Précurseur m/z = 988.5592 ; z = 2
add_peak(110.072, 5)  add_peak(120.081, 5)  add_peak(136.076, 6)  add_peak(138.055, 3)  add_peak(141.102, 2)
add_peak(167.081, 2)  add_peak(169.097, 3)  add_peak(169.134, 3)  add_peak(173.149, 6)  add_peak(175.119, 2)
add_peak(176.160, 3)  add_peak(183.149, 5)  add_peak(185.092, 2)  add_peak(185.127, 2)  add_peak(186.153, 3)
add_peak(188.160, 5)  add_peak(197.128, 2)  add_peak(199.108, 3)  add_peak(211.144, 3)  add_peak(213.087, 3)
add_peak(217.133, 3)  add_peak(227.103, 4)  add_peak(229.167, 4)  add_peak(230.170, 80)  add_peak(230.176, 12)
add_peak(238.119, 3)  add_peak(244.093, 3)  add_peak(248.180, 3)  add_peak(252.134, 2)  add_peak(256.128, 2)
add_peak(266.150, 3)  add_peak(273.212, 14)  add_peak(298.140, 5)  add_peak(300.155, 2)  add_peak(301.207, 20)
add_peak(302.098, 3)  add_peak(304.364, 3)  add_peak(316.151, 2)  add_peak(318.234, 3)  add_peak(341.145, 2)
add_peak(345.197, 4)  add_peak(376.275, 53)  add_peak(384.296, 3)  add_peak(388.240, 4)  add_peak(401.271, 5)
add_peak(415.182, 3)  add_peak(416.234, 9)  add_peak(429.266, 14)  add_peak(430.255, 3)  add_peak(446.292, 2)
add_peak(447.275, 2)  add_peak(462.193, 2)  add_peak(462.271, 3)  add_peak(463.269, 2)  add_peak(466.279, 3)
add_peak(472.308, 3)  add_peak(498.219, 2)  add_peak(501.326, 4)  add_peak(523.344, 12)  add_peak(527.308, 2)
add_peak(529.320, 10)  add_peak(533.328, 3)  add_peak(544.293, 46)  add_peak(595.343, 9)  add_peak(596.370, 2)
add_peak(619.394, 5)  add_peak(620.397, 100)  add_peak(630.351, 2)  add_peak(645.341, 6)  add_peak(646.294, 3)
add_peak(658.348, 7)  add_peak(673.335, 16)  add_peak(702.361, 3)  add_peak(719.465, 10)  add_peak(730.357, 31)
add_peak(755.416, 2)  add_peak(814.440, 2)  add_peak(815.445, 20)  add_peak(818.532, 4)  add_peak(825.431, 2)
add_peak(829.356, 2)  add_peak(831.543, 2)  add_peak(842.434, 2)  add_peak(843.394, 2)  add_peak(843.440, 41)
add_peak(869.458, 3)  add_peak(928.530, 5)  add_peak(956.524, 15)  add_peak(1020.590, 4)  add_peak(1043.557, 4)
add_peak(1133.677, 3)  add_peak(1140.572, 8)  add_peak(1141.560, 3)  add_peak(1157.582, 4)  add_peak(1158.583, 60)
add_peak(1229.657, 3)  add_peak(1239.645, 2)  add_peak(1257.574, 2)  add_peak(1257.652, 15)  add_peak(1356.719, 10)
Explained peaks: 120.08 [F immonium] | 169.13 [internal-VP-CO] | 197.13 [internal-VP] | 230.17 [intact tag] | 244.09 [internal-QD] | 273.21 [a_1] | 298.14 [internal-LSD-H2O] | 300.16 [internal-EGL] | 301.21 [b_1] | 302.10 [internal-DEG] | 316.15 [internal-LSD] | 376.28 [y_1] | 401.27 [a_2] | 415.18 [internal-DEGL] | 429.27 [b_2] | 523.34 [y_2] | 544.29 [b_3] | 620.40 [y_3] | 645.34 [a_4] | 673.34 [b_4] | 702.36 [a_5] | 719.47 [y_4] | 730.36 [b_5] | 815.45 [a_6] | 818.53 [y_5] | 825.43 [b_6-H2O] | 843.44 [b_6] | 928.53 [a_7] | 956.52 [b_7] | 1020.59 [y_7] | 1043.56 [b_8] | 1133.68 [y_8] | 1140.57 [b_9-H2O] | 1141.56 [b_9-NH3] | 1158.58 [b_9] | 1229.66 [a_10] | 1239.65 [b_10-H2O] | 1257.65 [b_10] | 1356.72 [b_11]
Call: [+229.1629]-AQDEGLLSDVVPFK[+229.1629] (99%)
Intensity explained: 75%; Cleavages seen: 13 of 13; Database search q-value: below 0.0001; Protein match: Trifunctional enzyme subunit beta, mitochondrial (HADHB, P55084); Species: Homo sapiens; Measured neutral mass: 1975.104 Da; Residues the ladder does not order: none

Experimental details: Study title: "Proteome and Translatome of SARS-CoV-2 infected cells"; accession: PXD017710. Sampled organism(s): Homo sapiens. Conditions of this sample: run type: fraction series; material: cells; fraction: 3. The proteins had been digested by trypsin. Instrument = Q Exactive HF; fragmentation = HCD.